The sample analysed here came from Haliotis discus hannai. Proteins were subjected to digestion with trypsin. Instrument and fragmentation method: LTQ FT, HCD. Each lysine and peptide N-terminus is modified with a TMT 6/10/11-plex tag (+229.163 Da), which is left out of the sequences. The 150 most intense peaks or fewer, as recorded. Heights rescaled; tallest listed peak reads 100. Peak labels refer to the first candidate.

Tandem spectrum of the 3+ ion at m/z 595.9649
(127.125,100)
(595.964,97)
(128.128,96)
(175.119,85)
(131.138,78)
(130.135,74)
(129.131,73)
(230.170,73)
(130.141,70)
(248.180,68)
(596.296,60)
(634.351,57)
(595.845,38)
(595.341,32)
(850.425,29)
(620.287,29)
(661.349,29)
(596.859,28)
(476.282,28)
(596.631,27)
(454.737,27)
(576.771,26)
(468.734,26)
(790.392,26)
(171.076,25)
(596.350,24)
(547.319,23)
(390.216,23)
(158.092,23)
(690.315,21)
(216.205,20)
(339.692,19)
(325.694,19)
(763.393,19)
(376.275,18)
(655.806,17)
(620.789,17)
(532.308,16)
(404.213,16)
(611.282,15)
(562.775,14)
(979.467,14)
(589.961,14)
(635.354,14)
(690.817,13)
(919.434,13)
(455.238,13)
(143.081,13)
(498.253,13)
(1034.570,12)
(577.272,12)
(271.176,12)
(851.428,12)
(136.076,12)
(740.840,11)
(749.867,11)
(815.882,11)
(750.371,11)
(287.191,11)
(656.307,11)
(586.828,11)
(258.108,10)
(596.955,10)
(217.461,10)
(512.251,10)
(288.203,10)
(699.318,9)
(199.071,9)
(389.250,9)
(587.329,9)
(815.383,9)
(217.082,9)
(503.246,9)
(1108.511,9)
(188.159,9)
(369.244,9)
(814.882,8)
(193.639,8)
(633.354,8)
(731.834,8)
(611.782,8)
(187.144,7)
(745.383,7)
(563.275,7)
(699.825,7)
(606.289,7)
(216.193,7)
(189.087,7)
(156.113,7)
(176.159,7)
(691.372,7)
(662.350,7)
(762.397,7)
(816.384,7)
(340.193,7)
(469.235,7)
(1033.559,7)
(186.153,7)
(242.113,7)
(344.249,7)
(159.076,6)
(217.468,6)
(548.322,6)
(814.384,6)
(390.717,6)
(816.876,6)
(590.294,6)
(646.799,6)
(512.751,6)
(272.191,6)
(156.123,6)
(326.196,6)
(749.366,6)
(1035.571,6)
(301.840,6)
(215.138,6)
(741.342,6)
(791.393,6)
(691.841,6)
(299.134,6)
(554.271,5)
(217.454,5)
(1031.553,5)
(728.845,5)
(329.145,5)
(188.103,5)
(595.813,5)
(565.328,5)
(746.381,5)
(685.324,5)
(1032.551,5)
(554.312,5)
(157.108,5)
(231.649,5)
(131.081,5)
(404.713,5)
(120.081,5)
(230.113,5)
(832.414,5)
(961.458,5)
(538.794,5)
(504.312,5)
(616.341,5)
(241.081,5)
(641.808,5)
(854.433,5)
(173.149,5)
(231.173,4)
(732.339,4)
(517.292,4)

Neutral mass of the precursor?
M = (m/z − 1.00728) × 3 = 1784.873 Da.

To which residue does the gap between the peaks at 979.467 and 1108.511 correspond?
The gap is 129.044, which matches glutamate (E), residue mass 129.043.

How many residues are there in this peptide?
13 residues in total.

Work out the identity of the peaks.
175.119,y1
288.203,y2
389.250,y3
476.282,y4
547.319,y5
634.351,y6
763.393,y7
850.425,y8
979.467,y9
1108.511,y10
193.639,b1^2
339.692,b3^2
404.213,b4^2
468.734,b5^2
512.251,b6^2
576.771,b7^2
620.287,b8^2
655.806,b9^2
699.318,b10^2
157.108,y1-18
158.092,y1-17
271.176,y2-17
616.341,y6-18
745.383,y7-18
832.414,y8-18
961.458,y9-18
532.308,b2-17
661.349,b3-17
790.392,b4-17
919.434,b5-17
503.246,b6-18^2
611.282,b8-18^2
646.799,b9-18^2
690.315,b10-18^2
740.840,b11-18^2
589.961,prec-18^3
595.964,prec^3
131.081,internal SA-28
159.076,internal SA
171.076,internal ST-18
187.144,internal TL-28
189.087,internal ST
199.071,internal ES-18
215.138,internal TL
217.082,internal ES
136.076,Y immonium
230.170,cleaved tag
127.125,reporter ion
128.128,reporter ion
129.131,reporter ion
130.135,reporter ion
130.141,reporter ion
131.138,reporter ion
231.173,cleaved tag+i
340.193,b3^2+i
404.713,b4^2+i
469.235,b5^2+i
512.751,b6^2+i
548.322,y5+i
577.272,b7^2+i
590.294,prec-18^3+i
596.296,prec^3+i
596.631,prec^3+2i
611.782,b8-18^2+i
620.789,b8^2+i
635.354,y6+i
656.307,b9^2+i
662.350,b3-17+i
690.817,b10-18^2+i
699.825,b10^2+i
741.342,b11-18^2+i
746.381,y7-18+i
791.393,b4-17+i
851.428,y8+i

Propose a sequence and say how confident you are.
RYEEESESASTLR (prob. 99%)

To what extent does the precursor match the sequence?
The error is -0.8 ppm, given a calculated m/z of 595.9654.

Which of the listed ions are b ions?
b1, b3, b4, b5, b6, b7, b8, b9 and b10.

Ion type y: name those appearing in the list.
y1, y2, y3, y4, y5, y6, y7, y8, y9 and y10.